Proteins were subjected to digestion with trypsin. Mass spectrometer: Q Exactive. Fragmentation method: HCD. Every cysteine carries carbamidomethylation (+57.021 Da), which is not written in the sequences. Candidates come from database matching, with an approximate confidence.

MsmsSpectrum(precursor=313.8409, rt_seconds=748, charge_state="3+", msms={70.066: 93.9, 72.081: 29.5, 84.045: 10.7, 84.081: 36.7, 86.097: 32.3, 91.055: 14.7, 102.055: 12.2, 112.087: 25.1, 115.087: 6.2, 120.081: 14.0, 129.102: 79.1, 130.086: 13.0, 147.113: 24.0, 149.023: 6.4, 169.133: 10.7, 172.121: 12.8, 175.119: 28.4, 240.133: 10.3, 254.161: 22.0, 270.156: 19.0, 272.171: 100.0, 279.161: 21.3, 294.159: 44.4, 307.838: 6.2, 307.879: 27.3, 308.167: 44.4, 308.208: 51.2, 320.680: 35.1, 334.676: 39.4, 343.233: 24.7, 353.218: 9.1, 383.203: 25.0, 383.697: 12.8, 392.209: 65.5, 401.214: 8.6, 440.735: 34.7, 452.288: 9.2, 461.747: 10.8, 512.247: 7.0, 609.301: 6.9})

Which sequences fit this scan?
RPEREPR, probability 0.99

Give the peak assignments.
70.066 -> immonium P; 84.045 -> immonium E-H2O; 102.055 -> immonium E; 112.087 -> immonium R-NH3; 175.119 -> y1; 254.161 -> b2; 270.156 -> b4++; 272.171 -> y2; 279.161 -> y4++; 307.838 -> prec-H2O+++; 308.167 -> prec-NH3+++; 334.676 -> b5++; 383.203 -> b3; 383.697 -> y6-NH3++; 392.209 -> y6++; 401.214 -> y3; 512.247 -> internal PERE; 609.301 -> internal PEREP

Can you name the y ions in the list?
y1, y2, y3, y4 and y6.